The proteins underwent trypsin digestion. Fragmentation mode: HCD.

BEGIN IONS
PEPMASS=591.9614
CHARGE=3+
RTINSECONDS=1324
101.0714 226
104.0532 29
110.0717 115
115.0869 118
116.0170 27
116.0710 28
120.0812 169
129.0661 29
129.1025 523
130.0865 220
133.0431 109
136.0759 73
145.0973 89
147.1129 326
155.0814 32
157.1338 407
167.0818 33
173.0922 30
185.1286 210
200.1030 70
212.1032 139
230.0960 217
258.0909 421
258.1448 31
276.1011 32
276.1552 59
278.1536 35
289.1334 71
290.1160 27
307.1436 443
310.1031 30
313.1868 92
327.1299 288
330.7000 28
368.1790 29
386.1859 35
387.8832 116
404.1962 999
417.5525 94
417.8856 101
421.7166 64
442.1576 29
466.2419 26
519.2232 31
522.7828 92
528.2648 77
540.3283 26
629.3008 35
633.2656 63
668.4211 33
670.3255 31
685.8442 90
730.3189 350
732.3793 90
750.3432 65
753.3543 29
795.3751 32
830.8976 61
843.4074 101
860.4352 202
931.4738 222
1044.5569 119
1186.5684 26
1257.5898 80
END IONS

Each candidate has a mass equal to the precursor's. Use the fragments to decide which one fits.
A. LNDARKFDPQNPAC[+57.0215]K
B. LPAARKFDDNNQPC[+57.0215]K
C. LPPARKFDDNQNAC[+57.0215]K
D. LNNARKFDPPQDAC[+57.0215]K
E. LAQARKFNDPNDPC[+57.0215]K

Candidate E. Per candidate, the matched b and y ions number 3 for A, 5 for B, 3 for C, 3 for D and 15 for E.

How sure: very high
Annotation:
- Imm-Q, 101.0714
- Imm-F, 120.0812
- y1-H2O, 129.1025
- y1-NH3, 130.0865
- Imm-C(cam), 133.0431
- y1, 147.1129
- a2, 157.1338
- b2, 185.1286
- int. AQ, 200.1030
- int. PN, 212.1032
- int. PC[+57.0215]-CO, 230.0960
- int. PC[+57.0215], 258.0909
- y2-H2O, 289.1334
- y2-NH3, 290.1160
- y2, 307.1436
- b3, 313.1868
- int. NDP, 327.1299
- y3-H2O, 386.1859
- y3, 404.1962
- int. DPND, 442.1576
- y4, 519.2232
- b9²⁺, 522.7828
- b5, 540.3283
- y5, 633.2656
- b6, 668.4211
- b12²⁺, 685.8442
- y6, 730.3189
- y13²⁺, 795.3751
- y14²⁺, 830.8976
- b9, 1044.5569